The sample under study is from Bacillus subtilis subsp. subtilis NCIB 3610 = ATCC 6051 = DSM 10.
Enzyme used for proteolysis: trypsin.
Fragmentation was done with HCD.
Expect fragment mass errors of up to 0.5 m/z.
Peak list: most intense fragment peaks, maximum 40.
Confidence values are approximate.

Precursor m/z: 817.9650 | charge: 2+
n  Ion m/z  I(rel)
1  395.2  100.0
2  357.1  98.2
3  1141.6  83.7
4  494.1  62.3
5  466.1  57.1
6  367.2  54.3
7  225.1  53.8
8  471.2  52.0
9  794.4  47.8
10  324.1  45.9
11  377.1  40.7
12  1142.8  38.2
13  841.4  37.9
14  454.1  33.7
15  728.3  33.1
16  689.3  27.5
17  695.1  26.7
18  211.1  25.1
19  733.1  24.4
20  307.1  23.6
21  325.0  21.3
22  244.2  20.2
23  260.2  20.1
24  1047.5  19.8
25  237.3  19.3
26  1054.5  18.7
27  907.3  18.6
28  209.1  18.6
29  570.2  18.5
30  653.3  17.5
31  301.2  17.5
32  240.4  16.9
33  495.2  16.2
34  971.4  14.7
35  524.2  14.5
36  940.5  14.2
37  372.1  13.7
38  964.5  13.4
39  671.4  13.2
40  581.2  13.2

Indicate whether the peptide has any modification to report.
Nope.

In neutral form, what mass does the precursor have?
In daltons, 1633.915, from (m/z − 1.00728) × 2.

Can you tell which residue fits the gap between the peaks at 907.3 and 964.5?
Subtraction gives 57.2, which matches the residue mass of glycine (G) (57.0).

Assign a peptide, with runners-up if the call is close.
1. AVSHVSNVLGTVNPIK (confidence 99%)

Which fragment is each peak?
260.2 = y2; 357.1 = y3; 471.2 = y4; 570.2 = y5; 671.4 = y6; 728.3 = y7; 841.4 = y8; 940.5 = y9; 1054.5 = y10; 1141.6 = y11; 689.3 = y13^2; 733.1 = y14^2; 395.2 = b4; 494.1 = b5; 581.2 = b6; 695.1 = b7; 794.4 = b8; 907.3 = b9; 964.5 = b10; 653.3 = y6-H2O; 377.1 = b4-H2O; 1047.5 = b11-H2O; 367.2 = a4; 466.1 = a5; 454.1 = b9^2 or y4-NH3; 495.2 = b5+i; 1142.8 = y11+i

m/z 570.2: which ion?
It is y5 at m/z 570.2: the last 5 residues (VNPIK), charge 1+.

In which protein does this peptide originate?
Cysteine desulfurase SufS (sufS, O32164), residues 167 to 182.

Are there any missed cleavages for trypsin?
Missed sites: 0.

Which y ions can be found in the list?
y2, y3, y4, y5, y6, y7, y8, y9, y10, y11, y13 and y14.